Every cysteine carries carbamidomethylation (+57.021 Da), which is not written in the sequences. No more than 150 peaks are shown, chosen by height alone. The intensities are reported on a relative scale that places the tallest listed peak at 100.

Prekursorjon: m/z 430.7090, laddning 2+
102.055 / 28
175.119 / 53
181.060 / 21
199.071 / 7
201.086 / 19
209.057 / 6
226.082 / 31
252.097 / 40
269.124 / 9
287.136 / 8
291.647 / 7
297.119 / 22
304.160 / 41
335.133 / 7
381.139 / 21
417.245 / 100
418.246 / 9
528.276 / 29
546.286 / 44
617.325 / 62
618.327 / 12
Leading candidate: ENAELER
Estimated confidence: 99%
Not ruled out: nothing close
Modifications: none
Formula: C34H57N11O15
Calculated mass: 859.4036 Da
Backbone bonds with an ion: 5 of 6
Residues the ladder does not order: E1-N2
What each peak is: y1 175.119; y2 304.160; y3 417.245; y4 546.286; y5 617.325; y4-H2O 528.276; b2-H2O 226.082; b3-H2O 297.119; a1 102.055; a3 287.136; int AE 201.086; y3 M+1 418.246; y5 M+1 618.327

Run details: The sample was sourced from Homo sapiens. Experimental condition: strain: HeyA8; material: cells; genotype: ECM1 shRNA + HA-ECM1a mutant overexpression; extract: anti-HA co-IP, total cell lysate. Protein cleavage by trypsin. The mass spectrometer used was Q Exactive, with HCD as the fragmentation method.